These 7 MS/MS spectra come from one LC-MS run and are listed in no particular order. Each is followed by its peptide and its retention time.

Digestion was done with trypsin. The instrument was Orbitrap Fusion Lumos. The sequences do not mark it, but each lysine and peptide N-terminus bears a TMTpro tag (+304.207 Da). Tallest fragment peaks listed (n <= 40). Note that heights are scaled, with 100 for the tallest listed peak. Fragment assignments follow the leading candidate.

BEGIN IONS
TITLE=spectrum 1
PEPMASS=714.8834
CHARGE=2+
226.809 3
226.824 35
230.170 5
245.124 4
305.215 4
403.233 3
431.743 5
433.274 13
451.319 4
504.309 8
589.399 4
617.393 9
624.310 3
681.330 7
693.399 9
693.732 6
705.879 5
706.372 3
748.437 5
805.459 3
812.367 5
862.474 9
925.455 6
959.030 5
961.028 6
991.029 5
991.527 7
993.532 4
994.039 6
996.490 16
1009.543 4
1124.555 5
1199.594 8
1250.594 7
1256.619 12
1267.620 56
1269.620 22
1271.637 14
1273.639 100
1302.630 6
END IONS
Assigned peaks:
624.310	y6
681.330	y7 +G
812.367	y8 +M
925.455	y9 +L
996.490	y10 +A
433.274	b1 +Q
504.309	b2 +A
617.393	b3 +L
748.437	b4 +M
805.459	b5 +G
862.474	b6 +G
1009.543	b7 +F
245.124	y2-17
991.527	b7-18
589.399	a3
705.879	precursor-18^2
706.372	precursor-17^2
305.215	tag ion
Hits:
- QALMGGFASSR	99%
Eluted at 60.1 min

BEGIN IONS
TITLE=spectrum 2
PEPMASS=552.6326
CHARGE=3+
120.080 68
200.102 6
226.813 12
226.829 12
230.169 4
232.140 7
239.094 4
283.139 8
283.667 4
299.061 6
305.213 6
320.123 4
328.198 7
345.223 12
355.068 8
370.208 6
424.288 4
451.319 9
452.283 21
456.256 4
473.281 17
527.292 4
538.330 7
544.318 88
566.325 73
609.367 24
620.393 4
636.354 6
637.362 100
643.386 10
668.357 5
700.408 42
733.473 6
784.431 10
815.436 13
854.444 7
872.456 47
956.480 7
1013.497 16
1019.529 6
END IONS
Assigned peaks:
232.140	y2 +GR
345.223	y3 +L
473.281	y4 +Q
544.318	y5 +A
643.386	y6 +V
700.408	y7 +G
815.436	y8 +D
872.456	y9 +G
1019.529	y10 +F
452.283	b1 +F
566.325	b2 +N
637.362	b3 +A
784.431	b4 +F
956.480	b6 +GD
1013.497	b7 +G
328.198	y3-17
456.256	y4-17
527.292	y5-17
854.444	y9-18
424.288	a1
538.330	a2
609.367	a3
200.102	internal-AQ
320.123	internal-FGD
370.208	internal-AQLG
120.080	immonium F
305.213	tag ion
Hits:
- FNAFGDGVAQLGR	99%
Eluted at 75.2 min

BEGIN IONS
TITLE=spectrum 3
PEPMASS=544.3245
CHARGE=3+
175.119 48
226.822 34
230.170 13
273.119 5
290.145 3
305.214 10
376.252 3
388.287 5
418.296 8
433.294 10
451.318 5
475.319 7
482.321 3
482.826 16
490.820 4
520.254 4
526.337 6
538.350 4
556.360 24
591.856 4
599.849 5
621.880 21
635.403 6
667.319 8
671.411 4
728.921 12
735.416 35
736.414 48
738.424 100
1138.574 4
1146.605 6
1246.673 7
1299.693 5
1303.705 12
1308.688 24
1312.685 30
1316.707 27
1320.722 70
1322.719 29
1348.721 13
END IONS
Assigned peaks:
175.119	y1 +R
290.145	y2 +D
520.254	y4 +MV
667.319	y5 +F
599.849	y7^2 +KV
433.294	b2^2 +QK
482.826	b3^2 +V
556.360	b4^2 +F
621.880	b5^2 +M
671.411	b6^2 +V
728.921	b7^2 +D
273.119	y2-17
305.214	tag ion
Hits:
- QKVFMVDR	99%
Eluted at 55.1 min

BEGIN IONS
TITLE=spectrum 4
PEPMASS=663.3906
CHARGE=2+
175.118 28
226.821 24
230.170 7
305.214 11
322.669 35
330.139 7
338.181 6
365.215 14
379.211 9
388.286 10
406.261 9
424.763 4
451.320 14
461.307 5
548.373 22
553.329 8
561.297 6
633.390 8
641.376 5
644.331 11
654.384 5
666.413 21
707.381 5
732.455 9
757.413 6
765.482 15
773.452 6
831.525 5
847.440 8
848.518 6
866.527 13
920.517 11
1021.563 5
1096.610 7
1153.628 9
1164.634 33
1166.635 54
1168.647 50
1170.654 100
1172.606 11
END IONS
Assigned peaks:
175.118	y1 +R
561.297	y5
773.452	y7 +LV
920.517	y8 +F
406.261	b1 +T
553.329	b2 +F
666.413	b3 +L
765.482	b4 +V
866.527	b5 +T
330.139	y3-17
848.518	b5-18
654.384	precursor-18^2
305.214	tag ion
Hits:
- TFLVTIGDR	99%
Eluted at 74.0 min

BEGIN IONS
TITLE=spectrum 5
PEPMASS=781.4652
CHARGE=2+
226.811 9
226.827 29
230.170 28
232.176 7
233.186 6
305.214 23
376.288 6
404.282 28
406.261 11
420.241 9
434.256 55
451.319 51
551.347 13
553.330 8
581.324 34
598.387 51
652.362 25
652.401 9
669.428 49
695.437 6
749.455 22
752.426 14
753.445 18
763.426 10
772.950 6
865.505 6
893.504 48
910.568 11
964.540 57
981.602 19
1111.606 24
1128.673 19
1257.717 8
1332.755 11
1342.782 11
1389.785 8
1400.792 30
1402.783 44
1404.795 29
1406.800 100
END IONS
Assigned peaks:
451.319	y1 +K
598.387	y2 +F
669.428	y3 +A
910.568	y5 +QL
981.602	y6 +A
1128.673	y7 +F
434.256	b1 +E
581.324	b2 +F
652.362	b3 +A
893.504	b5 +QL
964.540	b6 +A
1111.606	b7 +F
652.401	y3-17
406.261	a1
553.330	a2
865.505	a5
772.950	precursor-17^2
305.214	tag ion
Hits:
- EFAQLAFK	99%
Eluted at 78.2 min

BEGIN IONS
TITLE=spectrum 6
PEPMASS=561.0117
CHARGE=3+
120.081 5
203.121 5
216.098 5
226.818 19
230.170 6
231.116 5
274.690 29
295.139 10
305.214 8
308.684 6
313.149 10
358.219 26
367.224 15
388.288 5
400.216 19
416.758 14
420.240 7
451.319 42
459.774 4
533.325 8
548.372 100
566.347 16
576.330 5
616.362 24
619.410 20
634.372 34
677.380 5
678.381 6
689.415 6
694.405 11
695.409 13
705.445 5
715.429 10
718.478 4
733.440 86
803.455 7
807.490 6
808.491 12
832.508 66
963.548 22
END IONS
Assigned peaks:
451.319	y1 +K
548.372	y2 +P
274.690	y2^2
619.410	y3 +A
718.478	y4 +V
420.240	b1 +D
533.325	b2 +I
634.372	b3 +T
733.440	b4 +V
832.508	b5 +V
963.548	b6 +M
566.347	y8-17^2
616.362	b3-18
715.429	b4-18
705.445	a4
203.121	internal-VM-28
231.116	internal-VM
305.214	tag ion
Hits:
- DITVVMVAPK	99%
Eluted at 75.4 min

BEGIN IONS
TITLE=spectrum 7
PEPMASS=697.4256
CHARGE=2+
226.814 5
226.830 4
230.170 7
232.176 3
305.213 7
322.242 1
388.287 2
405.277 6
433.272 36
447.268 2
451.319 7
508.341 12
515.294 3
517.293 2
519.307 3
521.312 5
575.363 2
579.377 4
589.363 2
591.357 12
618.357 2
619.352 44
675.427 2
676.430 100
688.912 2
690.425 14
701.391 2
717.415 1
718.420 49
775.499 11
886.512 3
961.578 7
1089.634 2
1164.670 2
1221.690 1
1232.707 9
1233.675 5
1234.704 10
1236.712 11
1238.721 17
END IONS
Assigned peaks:
451.319	y1 +K
508.341	y2 +G
579.377	y3 +A
676.430	y4 +P
775.499	y5 +V
961.578	y6 +W
433.272	b1 +Q
619.352	b2 +W
718.420	b3 +V
886.512	b5 +PA
701.391	b3-17
405.277	a1
591.357	a2
690.425	a3
688.912	precursor-17^2
305.213	tag ion
Hits:
- QWVPAGK	99%
Eluted at 58.5 min